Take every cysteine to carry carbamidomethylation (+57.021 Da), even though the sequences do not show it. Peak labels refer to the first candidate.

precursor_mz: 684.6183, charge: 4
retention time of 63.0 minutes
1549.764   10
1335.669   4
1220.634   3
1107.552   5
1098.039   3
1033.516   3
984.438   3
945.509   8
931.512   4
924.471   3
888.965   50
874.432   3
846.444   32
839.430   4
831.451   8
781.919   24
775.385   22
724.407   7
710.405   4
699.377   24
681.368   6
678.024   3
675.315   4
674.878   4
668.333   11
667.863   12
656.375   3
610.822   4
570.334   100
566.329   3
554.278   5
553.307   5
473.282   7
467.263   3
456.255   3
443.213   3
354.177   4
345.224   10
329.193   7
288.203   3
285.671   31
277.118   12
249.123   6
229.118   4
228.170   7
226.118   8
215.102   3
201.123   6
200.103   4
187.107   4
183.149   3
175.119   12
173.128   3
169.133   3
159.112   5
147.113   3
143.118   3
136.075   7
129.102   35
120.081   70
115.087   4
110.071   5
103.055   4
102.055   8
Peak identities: imm(E) 102.055, imm(H) 110.071, imm(F) 120.081, y1+ 175.119, int DV-CO 187.107, int ID-CO 201.123, int DV 215.102, int PQ 226.118, b2+ 228.170, int ID 229.118, int FE-CO 249.123, int FE 277.118, y5++ 285.671, y2+ 288.203, y3+ 345.224, int PQQ 354.177, int IDVD 443.213, y4-NH3+ 456.255, int PQQL 467.263, y4+ 473.282, y5-NH3+ 553.307, int PQQLV 566.329, y5+ 570.334, b11++ 667.863, y6-H2O+ 681.368, y6+ 699.377, b12++ 724.407, b13++ 781.919, b14++ 831.451, y14++ 839.430, y7+ 846.444, b15++ 888.965, b16++ 945.509
Peptide candidates: {"VKPQQLVQHFEIDVDIFEPQGIR": "99%"}
Modifications: none | Formula: C125H195N33O36 | Calculated monoisotopic mass: 2734.4442 Da | Precursor error: -0.1 ppm | Share of listed intensity explained: 73% | Cleavages seen: 14 of 22 | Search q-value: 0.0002 | Measured neutral mass: 2734.444 Da

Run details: The sample was digested using trypsin. The peptides were measured on Q Exactive HF-X.